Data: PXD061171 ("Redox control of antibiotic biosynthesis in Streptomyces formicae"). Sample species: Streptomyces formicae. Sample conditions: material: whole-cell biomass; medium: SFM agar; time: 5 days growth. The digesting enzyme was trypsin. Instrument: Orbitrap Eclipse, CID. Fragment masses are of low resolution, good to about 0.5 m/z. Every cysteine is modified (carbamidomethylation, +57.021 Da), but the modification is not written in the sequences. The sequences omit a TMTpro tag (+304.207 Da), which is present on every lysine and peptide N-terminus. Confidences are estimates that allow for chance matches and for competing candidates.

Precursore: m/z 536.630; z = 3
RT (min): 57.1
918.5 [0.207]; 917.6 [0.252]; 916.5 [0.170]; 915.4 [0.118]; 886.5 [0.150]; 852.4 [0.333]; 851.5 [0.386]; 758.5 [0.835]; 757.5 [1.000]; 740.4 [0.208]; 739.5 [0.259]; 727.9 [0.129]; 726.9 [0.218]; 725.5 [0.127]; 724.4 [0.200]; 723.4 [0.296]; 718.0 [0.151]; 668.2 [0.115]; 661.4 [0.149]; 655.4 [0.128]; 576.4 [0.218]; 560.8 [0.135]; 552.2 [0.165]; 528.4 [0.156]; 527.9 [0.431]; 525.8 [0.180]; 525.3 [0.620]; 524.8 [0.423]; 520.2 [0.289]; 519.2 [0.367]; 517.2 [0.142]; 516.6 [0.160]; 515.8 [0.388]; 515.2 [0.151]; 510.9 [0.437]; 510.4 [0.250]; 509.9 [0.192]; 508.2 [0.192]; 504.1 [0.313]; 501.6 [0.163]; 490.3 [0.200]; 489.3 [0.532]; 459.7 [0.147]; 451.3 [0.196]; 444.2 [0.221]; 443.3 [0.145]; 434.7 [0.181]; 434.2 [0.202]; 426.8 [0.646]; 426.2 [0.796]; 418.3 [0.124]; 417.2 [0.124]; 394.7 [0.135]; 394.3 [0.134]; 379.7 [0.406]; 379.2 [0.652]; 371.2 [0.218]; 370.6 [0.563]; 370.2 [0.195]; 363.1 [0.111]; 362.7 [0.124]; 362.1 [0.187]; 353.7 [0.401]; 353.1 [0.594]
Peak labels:
444.2	y4+
757.5	y7+ +PTD
379.2	y7++
443.3	y8++ +Q
489.3	b2+ +AI
576.4	b3+ +S
723.4	b4+ +M[Oxidation]
851.5	b5+ +Q
525.3	b7++ +PT
490.3	b2+ isotope
Candidates:
- AISM[Oxidation]QPTDGLVR (90%)
Modifications: oxidation on M4
Chemical formula: C62[13C]7H119N17[15N]2O22S
Organism: Streptomyces formicae
Observed mass: 1606.868 Da
Residues the ladder does not order: A1-I2, P6-T7, G9-R12